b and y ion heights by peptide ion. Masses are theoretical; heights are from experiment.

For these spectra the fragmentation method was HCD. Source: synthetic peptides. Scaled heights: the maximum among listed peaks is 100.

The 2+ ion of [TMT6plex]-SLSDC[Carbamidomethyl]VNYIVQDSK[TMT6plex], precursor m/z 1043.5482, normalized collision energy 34
> 317.202 17.0 <b1>
> 376.276 32.0 <y1>
> 430.286 30.0 <b2>
> 463.308 100.0 <y2>
> 517.318 12.0 <b3>
> 578.335 19.0 <y3>
> 632.345 59.0 <b4>
> 706.393 39.0 <y4>
> 792.376 26.0 <b5>
> 805.462 47.0 <y5>
> 891.444 21.0 <b6>
> 918.546 14.0 <y6>
> 1005.487 24.0 <b7>
> 1081.609 10.0 <y7>
> 1168.551 39.0 <b8>
> 1195.652 18.0 <y8>
> 1281.635 25.0 <b9>
> 1380.703 10.0 <b10>
> 1454.751 16.0 <y10>
> 1623.789 16.0 <b12>

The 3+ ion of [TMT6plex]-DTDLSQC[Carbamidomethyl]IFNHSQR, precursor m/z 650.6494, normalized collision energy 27
> 175.119 16.7 <y1>
> 264.138 11.1 <y4²⁺>
> 303.178 11.1 <y2>
> 321.159 16.7 <y5²⁺>
> 390.210 38.9 <y3>
> 394.694 33.3 <y6²⁺>
> 451.236 16.7 <y7²⁺>
> 527.268 33.3 <y4>
> 531.251 22.2 <y8²⁺>
> 561.272 61.1 <b3>
> 595.280 11.1 <y9²⁺>
> 638.796 11.1 <y10²⁺>
> 641.311 55.6 <y5>
> 674.356 61.1 <b4>
> 695.338 16.7 <y11²⁺>
> 761.388 38.9 <b5>
> 780.869 11.1 <b11²⁺>
> 788.380 100.0 <y6>
> 824.385 5.6 <b12²⁺>
> 888.415 5.6 <b13²⁺>
> 889.446 38.9 <b6>
> 901.464 33.3 <y7>
> 1049.477 22.2 <b7>
> 1061.495 27.8 <y8>
> 1162.561 11.1 <b8>

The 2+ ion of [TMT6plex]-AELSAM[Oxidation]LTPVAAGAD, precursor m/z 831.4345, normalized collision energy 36
> 134.045 12.0 <y1>
> 205.082 20.0 <y2>
> 262.103 16.0 <y3>
> 301.207 10.0 <b1>
> 333.140 13.0 <y4>
> 404.178 13.0 <y5>
> 430.250 23.0 <b2>
> 543.334 30.0 <b3>
> 600.299 21.0 <y7>
> 630.366 39.0 <b4>
> 701.403 86.0 <b5>
> 848.439 100.0 <b6>
> 961.523 51.0 <b7>
> 1062.570 93.0 <b8>
> 1258.691 5.0 <b10>

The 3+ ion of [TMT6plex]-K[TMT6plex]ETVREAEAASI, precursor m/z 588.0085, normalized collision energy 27
> 132.102 44.5 <y1>
> 219.134 100.0 <y2>
> 290.171 4.8 <y3>
> 294.218 6.4 <b1²⁺>
> 358.739 12.7 <b2²⁺>
> 409.263 3.2 <b3²⁺>
> 536.848 3.2 <b5²⁺>
> 601.369 3.2 <b6²⁺>
> 636.887 3.2 <b7²⁺>
> 701.409 19.1 <b8²⁺>
> 736.927 39.7 <b9²⁺>
> 772.446 88.9 <b10²⁺>
> 815.962 46.0 <b11²⁺>
> 1046.548 3.2 <y10>

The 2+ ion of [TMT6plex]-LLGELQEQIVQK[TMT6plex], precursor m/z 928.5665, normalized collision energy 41
> 343.254 100.0 <b1>
> 376.276 58.0 <y1>
> 456.338 46.0 <b2>
> 487.298 13.0 <y6²⁺>
> 504.334 52.0 <y2>
> 513.360 33.0 <b3>
> 603.403 43.0 <y3>
> 642.402 100.0 <b4>
> 716.487 17.0 <y4>
> 755.486 40.0 <b5>
> 844.545 11.0 <y5>
> 883.545 38.0 <b6>
> 973.588 10.0 <y6>
> 1012.588 36.0 <b7>
> 1101.646 6.0 <y7>
> 1140.646 40.0 <b8>
> 1214.731 4.0 <y8>
> 1253.730 12.0 <b9>
> 1343.773 1.0 <y9>
> 1352.799 4.0 <b10>
> 1400.795 5.0 <y10>
> 1480.857 2.0 <b11>
> 1513.879 2.0 <y11>

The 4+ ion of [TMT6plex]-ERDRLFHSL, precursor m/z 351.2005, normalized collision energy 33
> 110.071 100.0 <imm. H>
> 132.102 23.0 <y1>
> 219.134 15.0 <y2>
> 258.161 4.0 <b2²⁺>
> 262.819 15.0 <b4³⁺>
> 300.514 5.0 <b5³⁺>
> 315.674 17.0 <b3²⁺>
> 349.536 9.0 <b6³⁺>
> 359.213 6.0 <b1>
> 393.725 14.0 <b4²⁺>
> 395.223 27.0 <b7³⁺>
> 424.233 5.0 <b8³⁺>
> 450.267 5.0 <b5²⁺>
> 523.801 26.0 <b6²⁺>
> 592.330 3.0 <b7²⁺>

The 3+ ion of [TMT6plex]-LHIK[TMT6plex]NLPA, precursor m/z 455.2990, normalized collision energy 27
> 187.108 88.0 <y2>
> 240.660 4.0 <b2²⁺>
> 297.202 2.0 <b3²⁺>
> 300.192 4.0 <y3>
> 343.254 3.0 <b1>
> 475.831 15.0 <b4²⁺>
> 480.313 15.0 <b2>
> 532.853 48.0 <b5²⁺>
> 589.395 100.0 <b6²⁺>
> 771.493 2.0 <y5>

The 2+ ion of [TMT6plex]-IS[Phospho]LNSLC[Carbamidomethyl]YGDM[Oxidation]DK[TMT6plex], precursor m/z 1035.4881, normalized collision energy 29
> 343.254 39.0 <b1>
> 376.276 100.0 <y1>
> 491.303 9.0 <y2>
> 510.253 12.0 <b2>
> 623.337 5.0 <b3>
> 638.338 28.0 <y3>
> 737.380 15.0 <b4>
> 810.386 10.0 <y5>
> 824.412 4.0 <b5>
> 973.450 12.0 <y6>
> 1097.526 5.0 <b7>
> 1133.480 13.0 <y7>
> 1246.565 7.0 <y8>
> 1260.590 4.0 <b8>
> 1333.597 8.0 <y9>
> 1432.638 11.0 <b10>
> 1447.640 8.0 <y10>
> 1560.724 7.0 <y11>
> 1694.700 7.0 <b12>

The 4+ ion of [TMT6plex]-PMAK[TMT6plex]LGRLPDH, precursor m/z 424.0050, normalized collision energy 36
> 156.077 100.0 <y1>
> 271.104 9.0 <y2>
> 368.156 12.0 <y3>
> 404.927 17.0 <b7³⁺>
> 442.621 3.0 <b8³⁺>
> 443.783 46.0 <b4²⁺>
> 456.266 1.0 <y10³⁺>
> 458.263 13.0 <b2>
> 474.972 3.0 <b9³⁺>
> 481.241 3.0 <y4>
> 500.325 7.0 <b5²⁺>
> 513.314 70.0 <b10³⁺>
> 528.836 6.0 <b6²⁺>
> 582.856 2.0 <y8²⁺>
> 606.886 3.0 <b7²⁺>
> 618.375 6.0 <y9²⁺>
> 683.895 8.0 <y10²⁺>
> 694.363 4.0 <y6>
> 807.447 3.0 <y7>

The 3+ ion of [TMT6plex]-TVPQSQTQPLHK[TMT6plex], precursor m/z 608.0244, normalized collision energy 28
> 257.171 46.0 <y2²⁺>
> 313.713 8.0 <y3²⁺>
> 331.218 21.0 <b1>
> 362.239 23.0 <y4²⁺>
> 376.276 58.0 <y1>
> 430.286 100.0 <b2>
> 476.793 2.0 <y6²⁺>
> 513.335 69.0 <y2>
> 527.339 3.0 <b3>
> 584.338 1.0 <y8²⁺>
> 626.419 19.0 <y3>
> 655.398 43.0 <b4>
> 696.893 5.0 <y10²⁺>
> 723.471 84.0 <y4>
> 723.899 1.0 <b11²⁺>
> 742.430 23.0 <b5>
> 851.530 2.0 <y5>
> 870.488 16.0 <b6>
> 952.578 6.0 <y6>
> 971.536 12.0 <b7>
> 1099.594 11.0 <b8>
> 1167.668 1.0 <y8>
> 1309.731 2.0 <b10>

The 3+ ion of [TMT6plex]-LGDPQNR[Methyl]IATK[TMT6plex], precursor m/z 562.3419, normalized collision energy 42
> 343.254 9.0 <b1>
> 376.276 11.0 <y1>
> 400.276 7.0 <b2>
> 416.284 1.0 <y5²⁺>
> 473.306 2.0 <y6²⁺>
> 477.323 13.0 <y2>
> 512.790 2.0 <b7²⁺>
> 515.303 100.0 <b3>
> 548.361 27.0 <y3>
> 569.333 1.0 <b8²⁺>
> 585.861 91.0 <y8²⁺>
> 612.355 3.0 <b4>
> 661.445 14.0 <y4>
> 671.886 2.0 <y10²⁺>
> 740.414 5.0 <b5>
> 854.457 2.0 <b6>